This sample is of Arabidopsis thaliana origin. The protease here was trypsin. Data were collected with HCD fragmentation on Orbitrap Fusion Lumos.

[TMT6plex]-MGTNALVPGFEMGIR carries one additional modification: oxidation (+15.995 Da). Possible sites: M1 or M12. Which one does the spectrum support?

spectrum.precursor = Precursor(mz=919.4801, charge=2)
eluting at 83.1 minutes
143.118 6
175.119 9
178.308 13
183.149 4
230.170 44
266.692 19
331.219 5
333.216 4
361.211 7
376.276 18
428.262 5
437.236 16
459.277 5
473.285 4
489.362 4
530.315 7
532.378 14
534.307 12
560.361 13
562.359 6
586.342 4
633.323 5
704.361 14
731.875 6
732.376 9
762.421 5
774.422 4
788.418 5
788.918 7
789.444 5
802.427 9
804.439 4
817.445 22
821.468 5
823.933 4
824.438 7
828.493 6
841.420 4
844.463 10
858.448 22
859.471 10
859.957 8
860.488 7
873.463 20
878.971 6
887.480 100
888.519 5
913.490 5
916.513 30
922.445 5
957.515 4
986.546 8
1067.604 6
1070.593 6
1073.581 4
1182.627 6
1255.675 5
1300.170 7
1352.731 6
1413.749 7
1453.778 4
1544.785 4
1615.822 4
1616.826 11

The modification sits at M12, so the peptide is [TMT6plex]-MGTNALVPGFEM[Oxidation]GIR. Looking at b(5) at 704.361, b(6) at 817.445 and b(7) at 916.513, the match is with M12, not with M1.

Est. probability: 0.99
Ion assignments: 175.119 = y(1), 230.170 = tag ion, 333.216 = a(1), 361.211 = b(1), 428.262 = y(4)-CH4SO, 633.323 = b(4), 704.361 = b(5), 817.445 = b(6), 858.448 = y(8)-CH4SO, 887.480 = precursor-CH4SO++, 888.519 = a(7), 916.513 = b(7), 922.445 = y(8), 957.515 = y(9)-CH4SO, 1070.593 = b(9), 1255.675 = y(12)-CH4SO, 1413.749 = y(14)-CH4SO